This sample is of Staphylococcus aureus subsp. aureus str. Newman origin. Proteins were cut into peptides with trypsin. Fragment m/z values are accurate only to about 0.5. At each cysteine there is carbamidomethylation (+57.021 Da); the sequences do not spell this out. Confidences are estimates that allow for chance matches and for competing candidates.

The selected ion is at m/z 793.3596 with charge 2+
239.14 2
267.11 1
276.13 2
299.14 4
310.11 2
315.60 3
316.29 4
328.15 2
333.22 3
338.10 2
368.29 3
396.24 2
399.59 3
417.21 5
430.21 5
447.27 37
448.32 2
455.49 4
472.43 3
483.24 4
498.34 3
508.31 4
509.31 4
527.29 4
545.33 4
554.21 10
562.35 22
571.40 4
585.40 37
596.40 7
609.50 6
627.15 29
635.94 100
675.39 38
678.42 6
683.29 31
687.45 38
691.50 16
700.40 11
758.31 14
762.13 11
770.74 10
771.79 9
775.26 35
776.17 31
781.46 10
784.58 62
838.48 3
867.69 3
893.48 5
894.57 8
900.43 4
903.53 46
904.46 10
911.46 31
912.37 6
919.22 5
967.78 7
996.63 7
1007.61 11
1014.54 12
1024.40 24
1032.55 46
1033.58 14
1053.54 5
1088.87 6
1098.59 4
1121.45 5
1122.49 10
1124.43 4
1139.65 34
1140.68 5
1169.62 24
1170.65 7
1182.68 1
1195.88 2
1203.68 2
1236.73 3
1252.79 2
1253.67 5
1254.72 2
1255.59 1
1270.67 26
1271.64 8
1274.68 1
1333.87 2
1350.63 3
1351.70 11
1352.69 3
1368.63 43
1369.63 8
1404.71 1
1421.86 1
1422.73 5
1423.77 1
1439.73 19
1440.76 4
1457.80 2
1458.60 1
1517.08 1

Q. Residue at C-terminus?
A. It is lysine (K).

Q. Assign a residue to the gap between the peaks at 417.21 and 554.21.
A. Observed difference: 137.00. Matching residue: histidine (H). Residue mass: 137.06.

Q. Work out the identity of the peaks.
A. b2-NH3 at 299.14, y3 at 333.22, b3 at 417.21, y4-NH3 at 430.21, y4 at 447.27, y4 M+1 at 448.32, y5-NH3 at 545.33, b4 at 554.21, y5 at 562.35, y10++ at 585.40, y11-H2O++ or b10++ at 627.15, y11++ at 635.94, y6 at 675.39, b5 at 683.29, y12-H2O++ at 691.50, y12++ at 700.40, p-H2O++ at 784.58, b7-H2O at 893.48, y8 at 903.53, y8 M+1 at 904.46, b7 at 911.46, b7 M+1 at 912.37, a8 at 996.63, y9-H2O at 1014.54, b8 at 1024.40, y9 at 1032.55, y9 M+1 at 1033.58, b9 at 1139.65, b9 M+1 at 1140.68, y10 at 1169.62, y10 M+1 at 1170.65, b10-NH3 at 1236.73, y11-H2O at 1252.79, y11 at 1270.67, y11 M+1 at 1271.64, b11-H2O at 1350.63, b11-NH3 at 1351.70, b11-NH3 M+1 at 1352.69, b11 at 1368.63, b11 M+1 at 1369.63, b12-NH3 at 1422.73, b12-NH3 M+1 at 1423.77, b12 at 1439.73, b12 M+1 at 1440.76

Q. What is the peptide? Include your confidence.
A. WETHEDILDNDAK
Match confidence: confident

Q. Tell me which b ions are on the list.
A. b3, b4, b5, b7, b8, b9, b11 and b12.

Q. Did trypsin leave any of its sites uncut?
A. Missed cleavages: none.

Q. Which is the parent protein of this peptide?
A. Hit-family protein involved in cell-cycle regulation (NWMN_1729, A0A0H3K8Y9), residues 117 to 129.